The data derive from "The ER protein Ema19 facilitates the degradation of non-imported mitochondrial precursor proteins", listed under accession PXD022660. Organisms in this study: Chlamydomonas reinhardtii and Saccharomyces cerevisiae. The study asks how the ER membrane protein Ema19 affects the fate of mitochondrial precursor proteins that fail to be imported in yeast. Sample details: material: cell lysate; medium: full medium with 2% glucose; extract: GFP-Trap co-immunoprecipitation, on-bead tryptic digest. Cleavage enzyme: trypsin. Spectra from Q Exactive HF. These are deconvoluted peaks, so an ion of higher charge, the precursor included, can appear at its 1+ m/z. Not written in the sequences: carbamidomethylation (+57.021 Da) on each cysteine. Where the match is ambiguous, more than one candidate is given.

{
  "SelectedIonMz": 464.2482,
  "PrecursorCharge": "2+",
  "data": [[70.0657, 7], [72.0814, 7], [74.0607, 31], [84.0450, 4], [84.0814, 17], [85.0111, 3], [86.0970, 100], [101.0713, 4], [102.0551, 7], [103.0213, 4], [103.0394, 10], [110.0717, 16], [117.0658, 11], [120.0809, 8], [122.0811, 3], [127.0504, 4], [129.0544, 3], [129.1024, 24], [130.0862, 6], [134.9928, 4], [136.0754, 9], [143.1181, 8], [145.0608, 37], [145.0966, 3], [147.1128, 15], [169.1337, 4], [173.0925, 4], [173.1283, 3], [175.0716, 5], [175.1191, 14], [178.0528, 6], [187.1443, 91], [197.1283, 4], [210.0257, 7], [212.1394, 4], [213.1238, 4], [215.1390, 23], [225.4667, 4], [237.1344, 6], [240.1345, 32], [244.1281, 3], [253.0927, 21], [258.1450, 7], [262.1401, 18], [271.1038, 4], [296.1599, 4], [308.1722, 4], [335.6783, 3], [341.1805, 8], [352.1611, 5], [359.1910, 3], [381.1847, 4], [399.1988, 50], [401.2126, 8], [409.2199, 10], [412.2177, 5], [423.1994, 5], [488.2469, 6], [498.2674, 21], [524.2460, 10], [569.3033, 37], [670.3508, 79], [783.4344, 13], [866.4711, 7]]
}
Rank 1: (+43.01)-TLTAVHDK (prob. 90%)
Formula: C39H66N12O14; Error: -0.3 ppm; Intensity explained: 81%; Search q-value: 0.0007; Observed mass: 926.482 Da
Fragment annotation:
  72.0814 V immonium
  74.0607 T immonium
  84.0814 K-NH3 immonium
  86.0970 L/I immonium
  110.0717 H immonium
  117.0658 a1
  129.1024 y1-H2O
  130.0862 y1-NH3
  145.0608 b1
  145.0966 internal TA-CO
  147.1128 y1
  173.0925 internal TA
  187.1443 internal LT-CO
  197.1283 internal LT-H2O
  215.1390 internal LT
  237.1344 internal VH
  240.1345 b2-H2O
  244.1281 y2-H2O
  253.0927 internal HD
  258.1450 b2
  262.1401 y2
  308.1722 internal AVH
  335.6783 y6++
  341.1805 b3-H2O
  352.1611 internal VHD
  359.1910 b3
  381.1847 y3-H2O
  399.1988 y3
  409.2199 internal TAVH
  412.2177 b4-H2O
  423.1994 internal AVHD
  498.2674 y4
  569.3033 y5
  670.3508 y6
  783.4344 y7